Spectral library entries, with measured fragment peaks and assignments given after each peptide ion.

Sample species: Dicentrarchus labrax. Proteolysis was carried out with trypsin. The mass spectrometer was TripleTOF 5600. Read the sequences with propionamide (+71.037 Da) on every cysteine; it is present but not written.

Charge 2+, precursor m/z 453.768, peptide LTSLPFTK
101.062	3
117.091	5
142.120	10
175.137	5
187.143	17 = a2
197.125	3 = b2-H2O
215.139	20 = b2
233.177	6
245.123	10
248.158	4 = y2
266.150	8
284.161	4 = b3-H2O
346.178	8 = internal PFT
379.230	4
395.237	5
429.506	6
429.746	12
435.335	8
435.754	18
444.762	14 = p-H2O 2+
474.262	3 = y4-H2O
492.277	61 = y4
501.614	12
501.946	10
534.635	5
534.960	4
605.364	10 = y5
664.356	4
665.382	6
674.384	4 = y6-H2O
692.397	100 = y6
735.403	3
740.384	2
757.403	3
759.395	2
775.434	5 = y7-H2O
793.447	52 = y7
803.428	9
831.454	3
999.382	1
1261.670	3
1390.734	4
Confidence: near certain, 99%